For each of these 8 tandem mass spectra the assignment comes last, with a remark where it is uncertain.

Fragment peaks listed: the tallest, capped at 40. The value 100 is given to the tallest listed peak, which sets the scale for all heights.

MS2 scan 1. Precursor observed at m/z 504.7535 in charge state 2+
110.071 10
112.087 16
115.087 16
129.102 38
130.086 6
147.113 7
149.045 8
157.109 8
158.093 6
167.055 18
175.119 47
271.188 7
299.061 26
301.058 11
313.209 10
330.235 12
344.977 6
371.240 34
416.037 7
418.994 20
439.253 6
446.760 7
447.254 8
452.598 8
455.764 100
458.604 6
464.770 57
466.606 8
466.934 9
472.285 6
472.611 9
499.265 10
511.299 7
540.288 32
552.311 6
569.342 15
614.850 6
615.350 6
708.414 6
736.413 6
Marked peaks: -
Candidate peptides: no confident match

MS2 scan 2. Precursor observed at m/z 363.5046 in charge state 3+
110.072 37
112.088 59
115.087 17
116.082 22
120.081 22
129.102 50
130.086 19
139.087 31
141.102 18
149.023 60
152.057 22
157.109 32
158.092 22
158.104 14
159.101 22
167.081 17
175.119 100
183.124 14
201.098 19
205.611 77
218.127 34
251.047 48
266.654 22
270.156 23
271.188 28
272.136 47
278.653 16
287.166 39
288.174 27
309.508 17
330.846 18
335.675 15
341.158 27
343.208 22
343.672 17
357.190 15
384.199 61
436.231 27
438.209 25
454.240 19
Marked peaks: -
Candidate peptides: no confident match

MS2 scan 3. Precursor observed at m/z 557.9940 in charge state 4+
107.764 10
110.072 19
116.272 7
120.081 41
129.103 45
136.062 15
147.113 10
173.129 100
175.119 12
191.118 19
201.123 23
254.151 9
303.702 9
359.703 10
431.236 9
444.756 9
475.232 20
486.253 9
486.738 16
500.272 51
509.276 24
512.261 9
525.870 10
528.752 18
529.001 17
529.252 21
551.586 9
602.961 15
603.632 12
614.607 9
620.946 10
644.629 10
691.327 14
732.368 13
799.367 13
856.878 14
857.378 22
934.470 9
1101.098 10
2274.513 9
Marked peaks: -
Candidate peptides: unassigned

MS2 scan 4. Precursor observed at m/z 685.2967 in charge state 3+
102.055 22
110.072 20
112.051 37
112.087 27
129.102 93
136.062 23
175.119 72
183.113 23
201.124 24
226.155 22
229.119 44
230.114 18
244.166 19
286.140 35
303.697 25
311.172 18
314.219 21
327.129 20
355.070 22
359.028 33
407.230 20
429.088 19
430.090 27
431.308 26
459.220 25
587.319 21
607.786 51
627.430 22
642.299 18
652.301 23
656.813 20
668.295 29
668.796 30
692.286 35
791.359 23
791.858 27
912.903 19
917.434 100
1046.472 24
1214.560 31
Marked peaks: -
Candidate peptides: unknown

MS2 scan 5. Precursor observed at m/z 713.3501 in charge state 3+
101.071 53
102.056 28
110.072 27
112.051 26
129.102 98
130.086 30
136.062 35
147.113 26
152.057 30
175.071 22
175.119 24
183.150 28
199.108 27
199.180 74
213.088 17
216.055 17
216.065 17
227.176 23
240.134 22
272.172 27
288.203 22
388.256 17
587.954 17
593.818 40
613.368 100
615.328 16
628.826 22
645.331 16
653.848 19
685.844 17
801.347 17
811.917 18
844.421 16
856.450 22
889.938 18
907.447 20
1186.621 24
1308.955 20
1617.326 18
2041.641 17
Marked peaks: -
Candidate peptides: not identified

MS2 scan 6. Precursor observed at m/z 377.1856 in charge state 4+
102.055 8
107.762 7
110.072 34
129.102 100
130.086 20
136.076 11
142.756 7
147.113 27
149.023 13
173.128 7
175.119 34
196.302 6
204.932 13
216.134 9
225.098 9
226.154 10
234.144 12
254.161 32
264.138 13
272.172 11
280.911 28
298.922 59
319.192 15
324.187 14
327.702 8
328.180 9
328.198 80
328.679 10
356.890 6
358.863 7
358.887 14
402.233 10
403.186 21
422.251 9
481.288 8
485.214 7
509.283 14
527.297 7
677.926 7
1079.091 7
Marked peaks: -
Candidate peptides: no confident match

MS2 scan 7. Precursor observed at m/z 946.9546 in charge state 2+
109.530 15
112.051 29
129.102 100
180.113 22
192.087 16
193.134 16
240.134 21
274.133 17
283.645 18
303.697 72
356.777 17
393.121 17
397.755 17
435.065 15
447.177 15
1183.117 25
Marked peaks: -
Candidate peptides: not identified

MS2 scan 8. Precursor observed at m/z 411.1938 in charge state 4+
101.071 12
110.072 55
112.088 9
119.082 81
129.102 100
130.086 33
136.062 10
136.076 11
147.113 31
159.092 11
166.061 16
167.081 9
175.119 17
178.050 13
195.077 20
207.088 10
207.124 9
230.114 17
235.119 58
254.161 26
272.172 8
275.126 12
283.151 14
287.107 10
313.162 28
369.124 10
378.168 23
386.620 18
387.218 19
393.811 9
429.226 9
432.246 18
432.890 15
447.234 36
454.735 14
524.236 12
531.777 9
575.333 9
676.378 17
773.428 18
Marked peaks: -
Candidate peptides: no peptide assigned

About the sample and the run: This one is from Homo sapiens. Source instrument: Q Exactive HF.